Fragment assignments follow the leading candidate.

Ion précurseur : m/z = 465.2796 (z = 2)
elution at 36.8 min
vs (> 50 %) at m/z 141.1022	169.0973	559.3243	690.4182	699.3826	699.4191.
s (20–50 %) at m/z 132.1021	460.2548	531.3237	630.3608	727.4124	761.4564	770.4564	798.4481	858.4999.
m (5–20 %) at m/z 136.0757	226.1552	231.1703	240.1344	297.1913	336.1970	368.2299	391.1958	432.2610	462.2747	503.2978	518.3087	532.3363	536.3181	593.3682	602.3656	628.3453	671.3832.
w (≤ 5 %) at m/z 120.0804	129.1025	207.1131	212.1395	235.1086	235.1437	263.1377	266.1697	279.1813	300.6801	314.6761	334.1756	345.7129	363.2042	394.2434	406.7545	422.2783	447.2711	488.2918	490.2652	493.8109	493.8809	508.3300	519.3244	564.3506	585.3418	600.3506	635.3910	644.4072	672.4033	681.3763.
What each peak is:
y1 132.1021
Y immonium 136.0757
a2 141.1022
b2 169.0973
int(AY-CO) 207.1131
a3 212.1395
int(PK) 226.1552
y2 231.1703
int(AY) 235.1086
int(YV-CO) 235.1437
b3 240.1344
int(YV) 263.1377
int(APK) 297.1913
int(AYV) 334.1756
y6++ 345.7129
int(KAY) 363.2042
int(APKA) 368.2299
int(PAPK) 394.2434
b5-H2O 447.2711
int(PKAY) 460.2548
int(KAYV) 462.2747
b6-H2O 518.3087
b6 536.3181
int(PKAYV) 559.3243
y5 593.3682
int(PAPKAY) 628.3453
a7 671.3832
b7-H2O 681.3763
y6 690.4182
b7 699.3826
y7 761.4564
a8 770.4564
b8 798.4481
Peptide: APAPKAYVL, 0.99
Mods: none | Precursor error: +6.9 ppm | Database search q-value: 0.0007 | Protein: Glycerol-3-phosphate phosphatase (PGP, A6NDG6) | Location: 116-124 | Precursor neutral mass: 928.545 Da | Order not shown by the fragments: A1-P2, K5-A6

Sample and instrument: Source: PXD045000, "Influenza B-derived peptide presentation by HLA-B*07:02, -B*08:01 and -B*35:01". This one is from Homo sapiens. The sample: strain: C1R.B*35:01; material: B-lymphoblastoid cells; genotype: transfected with HLA-B*35:01; treatment: uninfected; extract: HLA class I peptides immunopurified with W6/32 antibody; fraction: pool 6. Protease digestion: not performed. Spectra were acquired on Q Exactive.